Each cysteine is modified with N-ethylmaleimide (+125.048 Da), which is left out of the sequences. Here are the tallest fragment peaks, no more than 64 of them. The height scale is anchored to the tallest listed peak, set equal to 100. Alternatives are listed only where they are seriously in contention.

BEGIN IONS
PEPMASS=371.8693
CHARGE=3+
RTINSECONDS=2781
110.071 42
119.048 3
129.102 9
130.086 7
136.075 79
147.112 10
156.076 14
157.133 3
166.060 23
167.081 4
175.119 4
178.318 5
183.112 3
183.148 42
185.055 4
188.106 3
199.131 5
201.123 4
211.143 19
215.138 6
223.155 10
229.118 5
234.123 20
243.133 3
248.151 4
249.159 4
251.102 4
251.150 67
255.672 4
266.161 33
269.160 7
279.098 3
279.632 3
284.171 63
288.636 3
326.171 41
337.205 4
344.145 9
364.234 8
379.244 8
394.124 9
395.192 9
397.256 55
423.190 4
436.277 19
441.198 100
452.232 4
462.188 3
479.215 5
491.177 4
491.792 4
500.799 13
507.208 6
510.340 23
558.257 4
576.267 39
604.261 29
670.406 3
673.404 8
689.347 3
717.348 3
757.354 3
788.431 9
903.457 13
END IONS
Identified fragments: 147.112 y1, 284.171 y2, 397.256 y3, 199.131 y3^2+, 510.340 y4, 255.672 y4^2+, 673.404 y5, 337.205 y5^2+, 788.431 y6, 903.457 y7, 452.232 y7^2+, 211.143 b2, 326.171 b3, 441.198 b4, 604.261 b5, 717.348 b6, 129.102 y1-18, 130.086 y1-17, 266.161 y2-18, 379.244 y3-18, 423.190 b4-18, 183.148 a2, 576.267 a5, 689.347 a6, 201.123 LD-28 internal, 223.155 IH-28 internal, 229.118 LD internal, 251.102 DY-28 internal, 251.150 IH internal, 279.098 DY internal, 344.145 LDD internal, 364.234 IIH internal, 394.124 DDY internal, 507.208 LDDY internal, 110.071 imm H, 136.075 imm Y
Peptide: PLDDYIIHK
Confidence in the match: 99%
Modified residues: none
Theoretical neutral mass: 1112.5866 Da
Share of listed intensity explained: 81%
Cleavages seen: 7 of 8
Precursor neutral mass: 1112.586 Da
Residues whose order the peaks leave open: P1-L2

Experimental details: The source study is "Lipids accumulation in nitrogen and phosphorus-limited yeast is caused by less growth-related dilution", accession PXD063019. Species listed for the study: Yarrowia lipolytica and Rhodotorula toruloides. Experimental condition: strain: IFO0880; material: cells; method: label-free data-dependent acquisition, Orbitrap Fusion Lumos. Digestion protease: trypsin. Frag. method: HCD.